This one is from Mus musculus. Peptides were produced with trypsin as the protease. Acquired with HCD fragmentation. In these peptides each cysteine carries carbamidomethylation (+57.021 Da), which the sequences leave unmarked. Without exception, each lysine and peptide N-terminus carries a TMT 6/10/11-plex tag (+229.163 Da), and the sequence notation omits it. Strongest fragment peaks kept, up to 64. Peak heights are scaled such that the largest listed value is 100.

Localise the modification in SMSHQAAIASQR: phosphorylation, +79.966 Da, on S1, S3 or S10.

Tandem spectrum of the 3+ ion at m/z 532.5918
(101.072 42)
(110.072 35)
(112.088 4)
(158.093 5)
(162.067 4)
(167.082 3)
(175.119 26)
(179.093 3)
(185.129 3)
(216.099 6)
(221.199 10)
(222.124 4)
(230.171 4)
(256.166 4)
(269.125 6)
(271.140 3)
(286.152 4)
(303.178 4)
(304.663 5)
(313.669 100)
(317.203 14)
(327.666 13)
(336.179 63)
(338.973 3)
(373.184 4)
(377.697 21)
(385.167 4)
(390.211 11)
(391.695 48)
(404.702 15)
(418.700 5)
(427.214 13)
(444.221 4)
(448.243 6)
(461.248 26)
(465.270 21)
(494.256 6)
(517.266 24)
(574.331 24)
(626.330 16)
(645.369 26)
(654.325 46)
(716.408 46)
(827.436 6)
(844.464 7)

S3 bears the modification, and the peptide is SMS[Phospho]HQAAIASQR. Modification at S3 explains b1 at 317.203 and b2 at 448.243; modification at S1 does not. The evidence from y4 at 461.248, y6 at 645.369 and y7 at 716.408 fits S3 and not S10.

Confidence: 0.99
Ion assignments: 101.072 is imm. Q; 110.072 is imm. H; 112.088 is imm. R-NH3; 158.093 is y1-NH3; 175.119 is y1; 185.129 is int. AI; 216.099 is int. SQ; 222.124 is y4-H2O++; 230.171 is tag ion; 256.166 is int. AAI; 271.140 is int. QAA; 286.152 is y2-NH3; 303.178 is y2; 317.203 is b1; 327.666 is b4-H3PO4++; 373.184 is y3-NH3; 390.211 is y3; 391.695 is b5-H3PO4++; 427.214 is b6-H3PO4++; 444.221 is y4-NH3; 448.243 is b2; 461.248 is y4; 517.266 is b3-H3PO4; 574.331 is y5; 645.369 is y6; 654.325 is b4-H3PO4; 716.408 is y7; 827.436 is y8-NH3; 844.464 is y8